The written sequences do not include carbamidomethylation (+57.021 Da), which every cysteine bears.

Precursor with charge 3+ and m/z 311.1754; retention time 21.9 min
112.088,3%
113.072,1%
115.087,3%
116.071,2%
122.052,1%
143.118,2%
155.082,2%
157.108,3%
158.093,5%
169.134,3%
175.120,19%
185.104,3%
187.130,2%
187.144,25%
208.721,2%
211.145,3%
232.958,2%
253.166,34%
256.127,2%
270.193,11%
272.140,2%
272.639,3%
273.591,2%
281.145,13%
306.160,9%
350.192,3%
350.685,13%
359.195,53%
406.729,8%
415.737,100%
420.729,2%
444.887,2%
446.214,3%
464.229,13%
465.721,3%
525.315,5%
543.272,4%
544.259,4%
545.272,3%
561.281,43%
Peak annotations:
y(1) +R	175.12
y(2) +M	306.16
y(4) +GT	464.23
y(5) +P	561.28
y(5)++	281.15
y(6)++ +R	359.20
y(7)++ +L	415.74
b(5)	525.32
y(1)-H2O	157.11
y(1)-NH3	158.09
y(4)-H2O	446.21
y(5)-H2O	543.27
y(5)-NH3	544.26
y(5)-H2O++	272.14
y(6)-H2O++	350.19
y(6)-NH3++	350.69
y(7)-H2O++	406.73
a(2)	187.14
PG internal	155.08
PGT internal	256.13
LR internal	270.19
Imm-R-NH3	112.09
Putative IDs: {"TLRPGTMR": "99%"}
Formula: C38H70N14O11S
Monoisotopic mass: 930.5069 Da
Precursor mass error: -2.7 ppm
Protein's organism: Homo sapiens
Order taken from the database: none

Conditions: The sample was sourced from Homo sapiens. The enzyme used for digestion was trypsin. Ions fragmented via HCD.